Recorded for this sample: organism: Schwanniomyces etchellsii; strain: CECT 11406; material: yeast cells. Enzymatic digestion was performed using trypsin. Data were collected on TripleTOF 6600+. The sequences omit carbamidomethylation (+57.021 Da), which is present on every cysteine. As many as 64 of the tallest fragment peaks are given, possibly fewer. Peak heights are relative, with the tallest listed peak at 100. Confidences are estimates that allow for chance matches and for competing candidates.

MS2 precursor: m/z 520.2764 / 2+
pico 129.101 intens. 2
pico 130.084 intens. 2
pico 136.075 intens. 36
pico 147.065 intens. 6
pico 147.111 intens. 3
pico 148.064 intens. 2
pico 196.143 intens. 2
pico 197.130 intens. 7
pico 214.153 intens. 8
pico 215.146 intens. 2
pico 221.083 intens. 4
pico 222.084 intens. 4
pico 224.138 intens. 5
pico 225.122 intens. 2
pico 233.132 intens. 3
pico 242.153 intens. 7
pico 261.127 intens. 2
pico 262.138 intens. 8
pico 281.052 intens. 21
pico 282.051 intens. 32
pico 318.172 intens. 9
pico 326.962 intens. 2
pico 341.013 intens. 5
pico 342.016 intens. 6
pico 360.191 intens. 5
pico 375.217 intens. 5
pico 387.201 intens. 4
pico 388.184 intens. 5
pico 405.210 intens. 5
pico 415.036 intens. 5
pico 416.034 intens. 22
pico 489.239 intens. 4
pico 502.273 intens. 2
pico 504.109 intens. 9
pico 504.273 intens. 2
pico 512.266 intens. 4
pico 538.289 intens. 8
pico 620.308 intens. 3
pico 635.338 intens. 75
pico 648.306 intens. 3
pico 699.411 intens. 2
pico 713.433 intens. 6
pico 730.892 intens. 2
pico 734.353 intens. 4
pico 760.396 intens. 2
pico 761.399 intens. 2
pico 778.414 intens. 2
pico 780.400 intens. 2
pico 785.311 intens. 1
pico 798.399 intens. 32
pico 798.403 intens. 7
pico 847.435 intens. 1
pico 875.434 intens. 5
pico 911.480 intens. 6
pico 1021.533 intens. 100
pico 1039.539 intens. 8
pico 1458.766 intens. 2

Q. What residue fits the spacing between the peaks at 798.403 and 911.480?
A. The spacing of 113.077 matches leucine or isoleucine (L/I), whose residue mass is 113.084.

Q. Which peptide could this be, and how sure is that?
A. QLYPYIDK
Match confidence: 0.99
Other candidates: none found

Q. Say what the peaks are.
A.
y1-H2O+ 129.101
y1-NH3+ 130.084
immonium Y 136.075
y1+ 147.111
a2+ 214.153
b2-H2O+ 224.138
b2-NH3+ 225.122
b2+ 242.153
y2+ 262.138
y5++ 318.172
y3+ 375.217
b3-H2O+ 387.201
b3-NH3+ 388.184
b3+ 405.210
b4+ 502.273
y4+ 538.289
y5+ 635.338
b5-NH3+ 648.306
b6-H2O+ 760.396
b6-NH3+ 761.399
b6+ 778.414
y6-H2O+ 780.400
y6+ 798.403
b7-H2O+ 875.434
y7+ 911.480
precursor+ 1039.539